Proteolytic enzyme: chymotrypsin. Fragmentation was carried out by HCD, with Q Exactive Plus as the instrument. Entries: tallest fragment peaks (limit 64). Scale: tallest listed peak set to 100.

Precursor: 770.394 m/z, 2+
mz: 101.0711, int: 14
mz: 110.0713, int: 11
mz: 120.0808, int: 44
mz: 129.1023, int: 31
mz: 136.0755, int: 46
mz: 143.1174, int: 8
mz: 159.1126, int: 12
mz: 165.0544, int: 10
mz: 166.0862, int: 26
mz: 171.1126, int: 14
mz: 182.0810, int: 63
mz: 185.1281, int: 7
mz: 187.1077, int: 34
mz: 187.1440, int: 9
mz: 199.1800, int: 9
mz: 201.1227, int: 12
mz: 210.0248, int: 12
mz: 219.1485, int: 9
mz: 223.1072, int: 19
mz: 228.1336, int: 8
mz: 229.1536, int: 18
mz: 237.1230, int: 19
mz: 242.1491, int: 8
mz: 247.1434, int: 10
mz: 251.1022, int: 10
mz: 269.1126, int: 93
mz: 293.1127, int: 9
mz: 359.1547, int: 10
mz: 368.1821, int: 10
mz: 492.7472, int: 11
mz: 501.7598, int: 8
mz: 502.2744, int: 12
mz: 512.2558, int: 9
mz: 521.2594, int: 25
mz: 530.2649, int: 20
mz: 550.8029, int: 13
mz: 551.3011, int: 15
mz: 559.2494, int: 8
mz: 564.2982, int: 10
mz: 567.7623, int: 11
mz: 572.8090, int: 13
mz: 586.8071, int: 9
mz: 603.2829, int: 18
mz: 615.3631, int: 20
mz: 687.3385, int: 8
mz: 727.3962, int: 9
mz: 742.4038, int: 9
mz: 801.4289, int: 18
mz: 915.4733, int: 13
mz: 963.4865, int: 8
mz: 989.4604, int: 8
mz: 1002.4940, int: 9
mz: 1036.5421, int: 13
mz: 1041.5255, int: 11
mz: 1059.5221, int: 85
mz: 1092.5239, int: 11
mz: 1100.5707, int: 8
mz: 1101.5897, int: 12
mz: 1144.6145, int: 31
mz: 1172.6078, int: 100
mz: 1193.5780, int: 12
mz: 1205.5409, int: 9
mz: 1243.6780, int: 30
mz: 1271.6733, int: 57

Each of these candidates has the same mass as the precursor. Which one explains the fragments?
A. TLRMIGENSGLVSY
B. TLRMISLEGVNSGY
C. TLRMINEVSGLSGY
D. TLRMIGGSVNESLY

It is A, TLRMIGENSGLVSY. In terms of matched b and y ions, the counts are 14 for A, 4 for B, 4 for C and 3 for D.

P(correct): 99%
Matched peaks: 182.0810: y(1)+; 269.1126: y(2)+; 368.1821: y(3)+; 502.2744: b(4)+; 615.3631: b(5)+; 801.4289: b(7)+; 915.4733: b(8)+; 1002.4940: b(9)+; 501.7598: b(9)++; 1059.5221: b(10)+; 530.2649: b(10)++; 1172.6078: b(11)+; 586.8071: b(11)++; 1271.6733: b(12)+; 251.1022: y(2)-H2O+; 492.7472: b(9)-H2O++; 521.2594: b(10)-H2O++; 187.1440: a(2)+; 1144.6145: a(11)+; 1243.6780: a(12)+; 143.1174: internal IG-CO; 159.1126: internal VS-CO; 171.1126: internal IG; 187.1077: internal VS; 136.0755: Imm-Y